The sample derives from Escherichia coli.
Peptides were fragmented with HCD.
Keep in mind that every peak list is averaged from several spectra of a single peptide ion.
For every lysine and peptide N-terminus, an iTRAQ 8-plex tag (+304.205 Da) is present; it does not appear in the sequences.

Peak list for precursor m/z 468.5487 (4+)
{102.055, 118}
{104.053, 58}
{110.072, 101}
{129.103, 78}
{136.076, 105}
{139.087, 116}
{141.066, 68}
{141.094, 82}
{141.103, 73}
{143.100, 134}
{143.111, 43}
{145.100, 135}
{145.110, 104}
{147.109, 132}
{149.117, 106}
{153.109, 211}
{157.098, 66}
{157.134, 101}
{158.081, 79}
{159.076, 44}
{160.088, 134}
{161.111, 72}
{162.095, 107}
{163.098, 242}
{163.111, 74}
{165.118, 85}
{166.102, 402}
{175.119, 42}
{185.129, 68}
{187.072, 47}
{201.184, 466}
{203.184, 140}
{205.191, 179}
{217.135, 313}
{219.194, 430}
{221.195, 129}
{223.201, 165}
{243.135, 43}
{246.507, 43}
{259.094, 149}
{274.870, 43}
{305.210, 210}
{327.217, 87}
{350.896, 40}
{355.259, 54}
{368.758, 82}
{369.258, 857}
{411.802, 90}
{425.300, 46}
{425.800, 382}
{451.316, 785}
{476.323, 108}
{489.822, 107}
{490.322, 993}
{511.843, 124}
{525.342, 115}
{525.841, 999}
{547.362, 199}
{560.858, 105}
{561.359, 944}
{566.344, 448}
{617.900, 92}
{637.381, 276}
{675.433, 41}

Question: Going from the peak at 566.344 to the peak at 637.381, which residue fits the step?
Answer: Subtraction gives 71.037, which matches the residue mass of alanine (A) (71.037).

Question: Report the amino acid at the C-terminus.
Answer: Lysine (K).

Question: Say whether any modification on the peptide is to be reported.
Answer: Modifications to report: none.

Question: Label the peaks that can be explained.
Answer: y1 +K at 451.316, y2 +D at 566.344, y3 +A at 637.381, b1++ +K at 369.258, b2++ +I at 425.800, b3++ +E at 490.322, b4++ +A at 525.841, b5++ +A at 561.359, b6++ +L at 617.900, int AL-CO at 157.134, int AD-CO at 159.076, int AL at 185.129, int AD at 187.072, int IE at 243.135, Imm-E at 102.055, intact tag at 305.210

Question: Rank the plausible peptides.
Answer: KIEAALADK - 99%

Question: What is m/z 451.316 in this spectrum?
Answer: m/z 451.316 is labelled y1, which refers to the last residue (K), charge 1+.